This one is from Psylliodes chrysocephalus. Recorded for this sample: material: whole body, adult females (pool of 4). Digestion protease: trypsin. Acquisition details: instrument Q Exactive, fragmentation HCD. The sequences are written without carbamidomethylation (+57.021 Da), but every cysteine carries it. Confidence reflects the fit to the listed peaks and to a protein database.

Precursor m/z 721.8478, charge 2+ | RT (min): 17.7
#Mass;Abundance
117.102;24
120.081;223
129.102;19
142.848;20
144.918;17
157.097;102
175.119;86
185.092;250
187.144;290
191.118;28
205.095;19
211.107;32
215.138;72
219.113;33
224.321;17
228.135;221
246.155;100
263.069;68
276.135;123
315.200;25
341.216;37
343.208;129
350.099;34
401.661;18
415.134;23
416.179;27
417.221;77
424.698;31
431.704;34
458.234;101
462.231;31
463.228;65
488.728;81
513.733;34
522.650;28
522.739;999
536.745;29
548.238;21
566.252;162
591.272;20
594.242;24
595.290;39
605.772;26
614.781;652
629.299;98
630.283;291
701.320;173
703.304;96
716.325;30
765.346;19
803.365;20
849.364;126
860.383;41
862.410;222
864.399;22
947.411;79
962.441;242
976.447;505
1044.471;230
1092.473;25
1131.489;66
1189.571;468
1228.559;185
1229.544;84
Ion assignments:
  175.119 y_1+ +R
  246.155 y_2+ +A
  417.221 y_4+ +GN
  629.299 y_6+ +PD
  716.325 y_7+ +S
  803.365 y_8+ +S
  860.383 y_9+ +G
  947.411 y_10+ +S
  1044.471 y_11+ +P
  522.739 y_11++
  1131.489 y_12+ +S
  566.252 y_12++
  1228.559 y_13+ +P
  614.781 y_13++
  215.138 b_2+ +TI
  513.733 y_11-H2O++
  605.772 y_13-H2O++
  187.144 a_2+
  157.097 int(PS-CO)
  185.092 int(PS)
  416.179 int(PSGSS)
Candidates, best first:
1. TIPSPSGSSPDGNAR, 99%
Chemical formula: C58H95N19O24
Mass error: +0.9 ppm
Intensity explained: 48%
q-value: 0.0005
Protein's organism: Psylliodes chrysocephalus
Order not fixed by the main ion series: T1-I2, P10-D11, G12-N13